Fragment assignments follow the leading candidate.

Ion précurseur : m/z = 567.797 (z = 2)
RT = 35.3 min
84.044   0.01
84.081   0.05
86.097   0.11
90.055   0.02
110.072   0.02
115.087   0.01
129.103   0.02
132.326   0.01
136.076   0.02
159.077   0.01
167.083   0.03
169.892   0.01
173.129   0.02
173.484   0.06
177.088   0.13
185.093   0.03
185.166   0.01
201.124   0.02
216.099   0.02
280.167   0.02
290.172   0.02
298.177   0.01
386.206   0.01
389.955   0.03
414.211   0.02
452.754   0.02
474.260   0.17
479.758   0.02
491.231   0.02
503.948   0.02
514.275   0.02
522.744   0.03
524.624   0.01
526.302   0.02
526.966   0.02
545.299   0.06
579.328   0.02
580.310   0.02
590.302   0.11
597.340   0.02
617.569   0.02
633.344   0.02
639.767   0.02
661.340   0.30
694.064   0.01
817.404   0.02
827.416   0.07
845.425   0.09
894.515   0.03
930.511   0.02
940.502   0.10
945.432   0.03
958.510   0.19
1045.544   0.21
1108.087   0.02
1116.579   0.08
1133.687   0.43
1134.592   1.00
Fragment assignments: [(1134.592, "parent+"), (661.340, "b6+"), (1045.544, "b10+"), (958.510, "b9+"), (474.260, "y5+"), (177.088, "y2+"), (590.302, "b5+"), (86.097, "imm. L/I"), (940.502, "b9-H2O+"), (845.425, "b8+"), (827.416, "b8-H2O+"), (545.299, "y6+"), (84.081, "imm. K-NH3"), (167.083, "internal PS-H2O"), (894.515, "b9-CH4SO+"), (185.093, "internal PS"), (597.340, "b6-CH4SO+"), (216.099, "internal SQ"), (479.758, "b9++"), (201.124, "internal SL"), (280.167, "internal PSL-H2O"), (290.172, "y3+"), (514.275, "b10-H2O++"), (173.129, "internal SL-CO"), (526.302, "b5-CH4SO+"), (633.344, "a6+"), (90.055, "y1+"), (491.231, "b4+"), (930.511, "a9+"), (414.211, "b8-H2O++"), (84.044, "imm. Q-NH3"), (386.206, "internal SQVA"), (298.177, "internal PSL"), (159.077, "y2-H2O+")]
Sequences that fit:
* KM(+15.99)SQVAPSLSA | confident
Formula: C47H83N13O17S
Calculated monoisotopic mass: 1133.5751 Da
Share of listed intensity explained: 76%
Cleavages seen: 6 of 10
Taxon: Homo sapiens
Precursor neutral mass: 1133.579 Da

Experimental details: The sample derives from Homo sapiens. Experimental condition: run type: fraction series; strain: SK-N-MC expressing HLA-A*02:01; material: cells; health: Ewing sarcoma; treatment: untreated; extract: HLA class I peptides (bb7.2 immunoprecipitation); fraction: 4. Which protease was used? None; the peptides were measured undigested. MS used: Orbitrap Fusion.